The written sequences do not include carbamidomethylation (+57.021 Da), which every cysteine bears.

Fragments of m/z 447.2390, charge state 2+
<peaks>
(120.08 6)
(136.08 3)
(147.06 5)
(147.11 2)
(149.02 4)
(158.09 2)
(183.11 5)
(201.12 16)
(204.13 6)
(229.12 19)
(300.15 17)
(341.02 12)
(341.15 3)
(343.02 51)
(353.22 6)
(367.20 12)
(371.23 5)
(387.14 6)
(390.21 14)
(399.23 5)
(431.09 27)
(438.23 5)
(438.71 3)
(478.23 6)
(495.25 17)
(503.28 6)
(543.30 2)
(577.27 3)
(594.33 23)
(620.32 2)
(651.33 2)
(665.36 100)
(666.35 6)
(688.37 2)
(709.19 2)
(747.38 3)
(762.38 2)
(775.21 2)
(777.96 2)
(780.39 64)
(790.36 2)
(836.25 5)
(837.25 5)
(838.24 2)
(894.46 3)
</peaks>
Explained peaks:
147.11	y1 +K
204.13	y2 +G
367.20	y3 +Y
495.25	y4 +Q
594.33	y5 +V
665.36	y6 +A
780.39	y7 +D
229.12	b2 +LD
300.15	b3 +A
399.23	b4 +V
747.38	b7 +QYG
478.23	y4-NH3
762.38	y7-H2O
201.12	a2
371.23	a4
438.23	p-H2O 2+
136.08	imm. Y
Likeliest peptide: LDAVQYGK - 99%
Modified residues: none; Molecular formula: C40H64N10O13; Bond coverage: 7 of 7; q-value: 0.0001; Source protein: Heparanase-like protein (CEY00_Acc31481, A0A2R6PBL8); Protein positions: 209-216; Observed mass: 892.463 Da; Residues the ladder does not order: none

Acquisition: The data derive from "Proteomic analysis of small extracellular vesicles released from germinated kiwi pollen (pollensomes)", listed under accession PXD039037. The biological material was derived from Actinidia chinensis. EVs pelleted by ultracentrifugation (100000 g) from germination medium, lysed in RIPA, S-trap trypsin digestion, RP-HPLC (C18 microflow) on TripleTOF 6600+, data-dependent acquisition (Top 30). Experimental condition: material: extracellular vesicles from pollen; treatment: germinated pollen; medium: germination medium (10% sucrose, boric acid, calcium nitrate). The digestion used trypsin. Tandem mass spectra were obtained on TripleTOF 6600.